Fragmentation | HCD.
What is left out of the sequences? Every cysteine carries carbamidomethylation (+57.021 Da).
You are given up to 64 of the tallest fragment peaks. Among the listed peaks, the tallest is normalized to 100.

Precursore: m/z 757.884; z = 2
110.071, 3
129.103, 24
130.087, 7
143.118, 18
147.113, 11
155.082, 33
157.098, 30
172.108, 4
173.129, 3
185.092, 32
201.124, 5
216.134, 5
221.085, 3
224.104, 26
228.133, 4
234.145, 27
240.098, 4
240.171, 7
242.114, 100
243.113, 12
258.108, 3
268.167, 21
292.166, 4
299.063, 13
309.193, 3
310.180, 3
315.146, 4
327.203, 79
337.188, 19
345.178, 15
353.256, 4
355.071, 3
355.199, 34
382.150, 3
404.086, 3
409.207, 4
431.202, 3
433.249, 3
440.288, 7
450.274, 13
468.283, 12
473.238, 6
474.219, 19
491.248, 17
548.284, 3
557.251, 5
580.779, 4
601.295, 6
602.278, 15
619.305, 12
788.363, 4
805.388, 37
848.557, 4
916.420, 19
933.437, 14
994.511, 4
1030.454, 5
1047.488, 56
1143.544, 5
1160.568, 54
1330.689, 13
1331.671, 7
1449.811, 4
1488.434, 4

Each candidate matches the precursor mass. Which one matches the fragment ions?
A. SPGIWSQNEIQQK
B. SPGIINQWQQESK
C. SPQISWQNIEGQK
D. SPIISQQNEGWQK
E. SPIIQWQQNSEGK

(B)
In terms of matched b and y ions, the counts are 7 for A, 13 for B, 3 for C, 3 for D and 3 for E.

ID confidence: 99%
Assigned peaks: 129.103 y(1)-H2O, 130.087 y(1)-NH3, 147.113 y(1), 155.082 internal PG, 157.098 a(2), 185.092 b(2), 216.134 y(2)-H2O, 224.104 b(3)-H2O, 228.133 internal IN, 234.145 y(2), 240.098 internal QE-H2O, 242.114 b(3), 258.108 internal QE, 268.167 internal PGI, 315.146 internal QW, 327.203 a(4), 337.188 b(4)-H2O, 345.178 y(3)-H2O, 355.199 b(4), 440.288 a(5), 450.274 b(5)-H2O, 468.283 b(5), 473.238 y(4)-H2O, 474.219 y(4)-NH3, 491.248 y(4), 557.251 internal NQWQ, 601.295 y(5)-H2O, 602.278 y(5)-NH3, 619.305 y(5), 788.363 y(6)-NH3, 805.388 y(6), 916.420 y(7)-NH3, 933.437 y(7), 1030.454 y(8)-NH3, 1047.488 y(8), 1143.544 y(9)-NH3, 1160.568 y(9), 1330.689 y(11)